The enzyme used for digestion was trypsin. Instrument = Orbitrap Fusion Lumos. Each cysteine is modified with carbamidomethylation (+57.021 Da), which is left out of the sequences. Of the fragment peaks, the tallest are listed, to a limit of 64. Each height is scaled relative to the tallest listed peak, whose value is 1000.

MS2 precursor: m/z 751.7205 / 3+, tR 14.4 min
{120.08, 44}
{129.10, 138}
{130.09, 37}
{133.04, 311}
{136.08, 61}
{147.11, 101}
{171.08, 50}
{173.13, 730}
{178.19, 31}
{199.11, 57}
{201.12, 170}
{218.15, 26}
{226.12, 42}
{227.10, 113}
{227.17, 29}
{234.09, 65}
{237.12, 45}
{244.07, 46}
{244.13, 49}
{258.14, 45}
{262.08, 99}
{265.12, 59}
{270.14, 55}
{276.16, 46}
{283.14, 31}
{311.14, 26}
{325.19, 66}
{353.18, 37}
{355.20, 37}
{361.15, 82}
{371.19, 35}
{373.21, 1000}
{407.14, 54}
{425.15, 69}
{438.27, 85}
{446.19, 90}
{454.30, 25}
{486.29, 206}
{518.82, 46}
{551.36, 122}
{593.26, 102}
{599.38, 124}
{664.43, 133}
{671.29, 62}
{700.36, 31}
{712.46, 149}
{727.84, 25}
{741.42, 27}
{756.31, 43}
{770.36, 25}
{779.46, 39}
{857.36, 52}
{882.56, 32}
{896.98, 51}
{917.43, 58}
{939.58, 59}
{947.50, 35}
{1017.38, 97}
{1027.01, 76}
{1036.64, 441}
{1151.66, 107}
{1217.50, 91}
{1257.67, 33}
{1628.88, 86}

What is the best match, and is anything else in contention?
SLCTYFSDKDPGGLLLLPEK [0.99]

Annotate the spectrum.
120.08 is immonium F, 129.10 is y1-H2O, 130.09 is y1-NH3, 133.04 is immonium C(cam), 136.08 is immonium Y, 147.11 is y1, 173.13 is a2, 199.11 is internal-PE-CO, 201.12 is b2, 227.10 is internal-PE, 227.17 is internal-LL, 234.09 is internal-CT-CO, 237.12 is internal-TY-CO, 244.07 is internal-CT-H2O, 244.13 is internal-DK, 258.14 is y2-H2O, 262.08 is internal-CT, 265.12 is internal-TY, 276.16 is y2, 283.14 is internal-YF-CO, 311.14 is internal-YF, 325.19 is internal-PGGL, 355.20 is y3-H2O, 361.15 is b3, 373.21 is y3, 438.27 is internal-PGGLL, 446.19 is internal-SDKD, 486.29 is y4, 518.82 is y10 2+, 551.36 is internal-PGGLLL, 599.38 is y5, 712.46 is y6, 741.42 is y14 2+, 882.56 is y8, 939.58 is y9, 1027.01 is y18 2+, 1036.64 is y10, 1151.66 is y11, 1217.50 is b10, 1628.88 is y15

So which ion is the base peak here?
What appears at m/z 373.21 is y3, namely the last 3 residues (PEK), charge 1+.

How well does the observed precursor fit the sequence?
-0.1 ppm, based on a calculated m/z of 751.7206.